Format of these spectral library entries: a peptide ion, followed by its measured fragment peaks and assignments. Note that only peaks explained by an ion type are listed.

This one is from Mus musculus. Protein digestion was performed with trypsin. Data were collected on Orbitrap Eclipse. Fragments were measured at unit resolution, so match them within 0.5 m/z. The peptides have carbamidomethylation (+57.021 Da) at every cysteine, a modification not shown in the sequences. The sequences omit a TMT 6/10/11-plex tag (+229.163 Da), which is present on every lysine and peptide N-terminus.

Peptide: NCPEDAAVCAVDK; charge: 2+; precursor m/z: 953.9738
m/z:316.26, rel_int:29, ion:a1
m/z:344.22, rel_int:58, ion:b1
m/z:376.24, rel_int:100, ion:y1
m/z:473.25, rel_int:6, ion:y2-H2O
m/z:476.28, rel_int:62, ion:a2
m/z:491.33, rel_int:31, ion:y2
m/z:504.33, rel_int:62, ion:b2
m/z:583.20, rel_int:3, ion:b3-H2O
m/z:590.33, rel_int:8, ion:y3
m/z:661.30, rel_int:14, ion:y4
m/z:730.27, rel_int:17, ion:b4
m/z:821.35, rel_int:22, ion:y5
m/z:822.19, rel_int:6, ion:y5 M+1
m/z:828.27, rel_int:9, ion:b5-NH3
m/z:845.36, rel_int:73, ion:b5
m/z:846.33, rel_int:5, ion:b5 M+1
m/z:902.54, rel_int:3, ion:y6-H2O
m/z:916.26, rel_int:28, ion:b6
m/z:917.38, rel_int:3, ion:b6 M+1
m/z:920.54, rel_int:9, ion:y6
m/z:987.58, rel_int:37, ion:b7
m/z:991.53, rel_int:9, ion:y7
m/z:1062.68, rel_int:11, ion:y8
m/z:1086.56, rel_int:11, ion:b8
m/z:1246.40, rel_int:5, ion:b9
m/z:1317.51, rel_int:10, ion:b10
Reliability: high, 99%

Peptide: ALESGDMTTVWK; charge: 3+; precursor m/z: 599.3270
m/z:273.17, rel_int:10, ion:a1
m/z:281.83, rel_int:2, ion:y2++
m/z:301.18, rel_int:6, ion:b1
m/z:331.20, rel_int:2, ion:y3++
m/z:376.29, rel_int:39, ion:y1
m/z:377.28, rel_int:6, ion:y1 M+1
m/z:386.25, rel_int:3, ion:a2
m/z:392.76, rel_int:3, ion:b6-H2O++
m/z:401.95, rel_int:2, ion:b6++
m/z:414.29, rel_int:11, ion:b2
m/z:415.29, rel_int:2, ion:b2 M+1
m/z:508.77, rel_int:3, ion:b8-H2O++
m/z:543.33, rel_int:15, ion:b3
m/z:559.36, rel_int:7, ion:b9-H2O++
m/z:562.38, rel_int:100, ion:y2
m/z:563.50, rel_int:24, ion:y2 M+1
m/z:630.30, rel_int:6, ion:b4
m/z:631.36, rel_int:1, ion:b4 M+1
m/z:661.37, rel_int:18, ion:y3
m/z:662.46, rel_int:6, ion:y3 M+1
m/z:669.33, rel_int:2, ion:b5-H2O
m/z:687.39, rel_int:8, ion:b5
m/z:688.40, rel_int:2, ion:b5 M+1
m/z:762.48, rel_int:11, ion:y4
m/z:763.54, rel_int:3, ion:y4 M+1
m/z:784.40, rel_int:4, ion:b6-H2O
m/z:802.43, rel_int:90, ion:b6
m/z:863.52, rel_int:3, ion:y5
m/z:864.64, rel_int:1, ion:y5 M+1
m/z:933.43, rel_int:18, ion:b7
m/z:934.51, rel_int:9, ion:b7 M+1
m/z:1034.46, rel_int:5, ion:b8
m/z:1117.56, rel_int:14, ion:b9-H2O
m/z:1118.67, rel_int:7, ion:b9-H2O M+1
m/z:1135.54, rel_int:4, ion:b9
m/z:1136.43, rel_int:2, ion:b9 M+1
Reliability: high, 99%

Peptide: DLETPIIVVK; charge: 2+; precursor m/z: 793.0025
m/z:345.18, rel_int:72, ion:b1
m/z:376.28, rel_int:62, ion:y1
m/z:430.28, rel_int:22, ion:a2
m/z:449.31, rel_int:3, ion:y6++
m/z:458.23, rel_int:35, ion:b2
m/z:459.18, rel_int:2, ion:b2 M+1
m/z:475.33, rel_int:52, ion:y2
m/z:476.40, rel_int:3, ion:y2 M+1
m/z:559.30, rel_int:20, ion:a3
m/z:574.43, rel_int:46, ion:y3
m/z:575.39, rel_int:2, ion:y3 M+1
m/z:587.34, rel_int:100, ion:b3
m/z:588.52, rel_int:6, ion:b3 M+1
m/z:660.34, rel_int:21, ion:a4
m/z:670.37, rel_int:15, ion:b4-H2O
m/z:687.42, rel_int:27, ion:y4
m/z:688.46, rel_int:89, ion:b4
m/z:767.48, rel_int:6, ion:b5-H2O
m/z:783.93, rel_int:14, ion:p-H2O++
m/z:785.44, rel_int:8, ion:b5
m/z:800.54, rel_int:4, ion:y5
m/z:880.43, rel_int:3, ion:b6-H2O
m/z:897.60, rel_int:76, ion:y6
m/z:983.53, rel_int:9, ion:a7
m/z:993.55, rel_int:3, ion:b7-H2O
m/z:998.74, rel_int:24, ion:y7
m/z:1011.55, rel_int:46, ion:b7
m/z:1012.44, rel_int:5, ion:b7 M+1
m/z:1109.66, rel_int:3, ion:y8-H2O
m/z:1110.69, rel_int:28, ion:b8
m/z:1111.65, rel_int:3, ion:b8 M+1
m/z:1127.70, rel_int:14, ion:y8
m/z:1128.58, rel_int:2, ion:y8 M+1
m/z:1209.73, rel_int:13, ion:b9
m/z:1210.58, rel_int:2, ion:b9 M+1
m/z:1240.73, rel_int:9, ion:y9
m/z:1241.65, rel_int:1, ion:y9 M+1
Reliability: high, 99%

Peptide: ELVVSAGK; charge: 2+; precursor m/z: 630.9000
m/z:331.19, rel_int:30, ion:a1
m/z:359.29, rel_int:79, ion:b1
m/z:376.21, rel_int:60, ion:y1
m/z:377.12, rel_int:17, ion:y1 M+1
m/z:416.32, rel_int:33, ion:y2-NH3
m/z:433.25, rel_int:41, ion:y2
m/z:444.37, rel_int:39, ion:a2
m/z:472.30, rel_int:88, ion:b2
m/z:473.22, rel_int:32, ion:b2 M+1
m/z:504.35, rel_int:28, ion:y3
m/z:543.39, rel_int:26, ion:a3
m/z:571.36, rel_int:100, ion:b3
m/z:591.35, rel_int:61, ion:y4
m/z:622.07, rel_int:50, ion:p-H2O++
m/z:670.40, rel_int:39, ion:b4
m/z:690.51, rel_int:65, ion:y5
m/z:691.60, rel_int:11, ion:y5 M+1
m/z:757.42, rel_int:25, ion:b5
m/z:789.43, rel_int:44, ion:y6
m/z:828.49, rel_int:16, ion:b6
m/z:885.43, rel_int:15, ion:b7
m/z:902.64, rel_int:31, ion:y7
m/z:903.51, rel_int:16, ion:y7 M+1
Reliability: high, 99%